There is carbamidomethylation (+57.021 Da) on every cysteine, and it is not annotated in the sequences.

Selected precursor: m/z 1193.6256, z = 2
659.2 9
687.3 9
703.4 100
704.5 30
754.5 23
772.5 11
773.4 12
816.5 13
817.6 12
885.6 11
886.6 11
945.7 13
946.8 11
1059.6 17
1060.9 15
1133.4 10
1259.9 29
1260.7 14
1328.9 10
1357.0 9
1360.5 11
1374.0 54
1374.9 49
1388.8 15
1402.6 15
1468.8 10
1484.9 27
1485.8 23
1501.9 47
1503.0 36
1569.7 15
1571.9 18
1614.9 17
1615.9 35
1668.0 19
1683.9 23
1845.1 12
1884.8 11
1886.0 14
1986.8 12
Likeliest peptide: IIDEATEIQNSLNEISNTLIR, 99%
Elemental formula: C101H172N28O38
Theoretical neutral mass: 2385.2387 Da
Precursor mass error: -0.9 ppm
Matched intensity: 67%
Protein: DUF2130 domain-containing protein (mhp285, Q601B7)
Residues: 468-488
Precursor neutral mass: 2385.237 Da
Annotated peaks: y(6) 703.4; y(7) 816.5; y(8) 945.7; y(9) 1059.6; y(11) 1259.9; y(12) 1374.0; y(13) 1501.9; y(14) 1614.9; y(16) 1845.1; b(7) 772.5; b(8) 885.6; b(15) 1683.9; b(17) 1884.8; y(13)-17 1484.9; b(7)-18 754.5; y(6)+i 704.5; y(12)+i 1374.9; y(13)-17+i 1485.8; y(13)+i 1503.0; b(17)+i 1886.0

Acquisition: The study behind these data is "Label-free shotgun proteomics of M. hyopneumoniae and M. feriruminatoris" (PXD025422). The study covers Mesomycoplasma hyopneumoniae 232 and Mycoplasma feriruminatoris. Experimental condition: strain: 232; material: cells; medium: Hayflick medium without glucose with 0.5% sodium pyruvate; time: 48 h growth. The digestion used trypsin. MS/MS on LTQ Orbitrap Velos, fragmentation by CID. MS2 resolution: low (0.5 m/z tolerance).